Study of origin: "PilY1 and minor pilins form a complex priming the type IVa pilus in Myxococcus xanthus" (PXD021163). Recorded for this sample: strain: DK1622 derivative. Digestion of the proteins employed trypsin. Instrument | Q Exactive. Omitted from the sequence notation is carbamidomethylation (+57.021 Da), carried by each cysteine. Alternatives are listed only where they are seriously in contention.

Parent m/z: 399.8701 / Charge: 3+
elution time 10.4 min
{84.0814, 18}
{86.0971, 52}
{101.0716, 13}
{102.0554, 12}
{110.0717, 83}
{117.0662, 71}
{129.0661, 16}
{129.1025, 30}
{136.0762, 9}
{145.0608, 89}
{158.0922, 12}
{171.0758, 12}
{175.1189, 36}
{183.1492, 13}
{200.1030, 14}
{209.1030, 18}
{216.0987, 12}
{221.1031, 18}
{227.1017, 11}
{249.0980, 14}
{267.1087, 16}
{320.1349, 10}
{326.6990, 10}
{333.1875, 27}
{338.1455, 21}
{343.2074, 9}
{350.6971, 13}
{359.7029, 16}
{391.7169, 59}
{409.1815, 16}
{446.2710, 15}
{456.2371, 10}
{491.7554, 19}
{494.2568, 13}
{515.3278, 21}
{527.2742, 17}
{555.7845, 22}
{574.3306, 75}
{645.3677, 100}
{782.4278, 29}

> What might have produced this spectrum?
SGAAEHAGALASR, probability 99%

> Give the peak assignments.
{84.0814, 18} unknown
{86.0971, 52} L/I immonium
{101.0716, 13} internal GA-CO
{102.0554, 12} E immonium
{110.0717, 83} H immonium
{117.0662, 71} a2
{129.0661, 16} internal GA
{129.1025, 30} unknown
{136.0762, 9} unknown
{145.0608, 89} b2
{158.0922, 12} y1-NH3
{171.0758, 12} unknown
{175.1189, 36} y1
{183.1492, 13} unknown
{200.1030, 14} internal GAA
{209.1030, 18} internal HA
{216.0987, 12} b3
{221.1031, 18} unknown
{227.1017, 11} unknown
{249.0980, 14} internal EH-H2O
{267.1087, 16} internal EH
{320.1349, 10} internal AEH-H2O
{326.6990, 10} unknown
{333.1875, 27} y3
{338.1455, 21} internal AEH
{343.2074, 9} unknown
{350.6971, 13} unknown
{359.7029, 16} unknown
{391.7169, 59} y8²⁺
{409.1815, 16} internal AAEH
{446.2710, 15} y4
{456.2371, 10} y9²⁺
{491.7554, 19} y10²⁺
{494.2568, 13} unknown
{515.3278, 21} unknown
{527.2742, 17} y11²⁺
{555.7845, 22} y12²⁺
{574.3306, 75} y6
{645.3677, 100} y7
{782.4278, 29} y8

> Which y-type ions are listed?
y1, y3, y4, y6, y7, y8, y9, y10, y11 and y12.

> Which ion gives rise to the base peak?
The annotation at m/z 645.3677 is y7, which stands for the last 7 residues (AGALASR), charge 1+.

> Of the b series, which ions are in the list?
b2 and b3.